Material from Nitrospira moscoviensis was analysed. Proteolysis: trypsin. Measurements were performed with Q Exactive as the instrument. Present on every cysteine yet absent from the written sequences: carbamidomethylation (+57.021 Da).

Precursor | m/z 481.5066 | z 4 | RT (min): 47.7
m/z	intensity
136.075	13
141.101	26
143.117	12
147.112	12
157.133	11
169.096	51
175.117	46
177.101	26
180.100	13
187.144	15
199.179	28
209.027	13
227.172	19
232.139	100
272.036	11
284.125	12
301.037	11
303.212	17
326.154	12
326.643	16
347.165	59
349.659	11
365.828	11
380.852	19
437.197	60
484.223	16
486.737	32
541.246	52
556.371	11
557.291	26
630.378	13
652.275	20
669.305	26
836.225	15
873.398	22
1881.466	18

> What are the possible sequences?
  IIKEAIDPAVGFQGHN[+0.9840]GR [99%]

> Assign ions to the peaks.
- 175.12: y1
- 232.14: y2
- 347.17: y3
- 484.22: y4
- 541.25: y5
- 669.31: y6
- 873.40: y8
- 437.20: y8 2+
- 486.74: y9 2+
- 380.85: y11 3+
- 227.17: b2
- 652.28: y6-NH3
- 326.64: y6-NH3 2+
- 199.18: a2
- 141.10: internal-PA-CO
- 169.10: internal-PA
- 284.13: internal-DPA

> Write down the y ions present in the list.
y1, y2, y3, y4, y5, y6, y8, y9 and y11.

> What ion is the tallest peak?
The ion at m/z 232.139 is y2, corresponding to the last 2 residues (GR), charge 1+.

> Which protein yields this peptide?
Succinate--CoA ligase [ADP-forming] subunit beta (sucC, A0A0K2G945), residues 144 to 161.

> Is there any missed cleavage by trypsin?
1, on the C-terminal side of K3.